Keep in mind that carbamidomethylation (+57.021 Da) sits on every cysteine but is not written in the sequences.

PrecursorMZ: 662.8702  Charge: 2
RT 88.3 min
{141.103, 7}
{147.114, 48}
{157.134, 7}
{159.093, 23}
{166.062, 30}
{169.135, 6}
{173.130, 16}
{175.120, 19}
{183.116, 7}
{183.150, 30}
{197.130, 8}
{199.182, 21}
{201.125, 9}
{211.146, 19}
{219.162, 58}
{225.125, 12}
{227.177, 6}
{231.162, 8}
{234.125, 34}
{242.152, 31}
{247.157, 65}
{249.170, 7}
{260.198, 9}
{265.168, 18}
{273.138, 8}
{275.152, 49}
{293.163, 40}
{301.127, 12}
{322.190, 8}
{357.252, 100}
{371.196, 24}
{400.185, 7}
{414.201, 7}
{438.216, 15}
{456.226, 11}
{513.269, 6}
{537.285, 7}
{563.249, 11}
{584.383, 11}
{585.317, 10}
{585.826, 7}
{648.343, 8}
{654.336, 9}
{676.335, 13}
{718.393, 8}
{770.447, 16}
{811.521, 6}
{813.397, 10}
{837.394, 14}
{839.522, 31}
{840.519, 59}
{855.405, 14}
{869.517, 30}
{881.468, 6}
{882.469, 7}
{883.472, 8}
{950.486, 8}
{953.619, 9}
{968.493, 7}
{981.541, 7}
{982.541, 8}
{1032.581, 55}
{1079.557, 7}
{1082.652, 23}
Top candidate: [+42.0106]-IHYVADNIPIK
Confidence in the match: favoured, 75%
Competing matches: -
Interpreted peaks: 147.11 [y1+], 260.20 [y2+], 265.17 [a2+], 275.15 [b2-H2O+], 293.16 [b2+], 357.25 [y3+], 400.19 [int VADN], 414.20 [int ADNI], 438.22 [b3-H2O+], 456.23 [b3+], 537.29 [b4-H2O+], 584.38 [y5+], 770.45 [y7+], 837.39 [b7-H2O+], 855.41 [b7+], 869.52 [y8+], 950.49 [b8-H2O+], 968.49 [b8+], 1032.58 [y9+]

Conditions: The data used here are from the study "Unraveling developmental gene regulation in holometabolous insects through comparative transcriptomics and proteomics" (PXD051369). The sample under study is from Bombyx mori. Conditions of this sample: material: whole animal; time: egg, freshly laid (white); stage: egg. Protease: trypsin. Data were collected with HCD fragmentation on Orbitrap Exploris 480.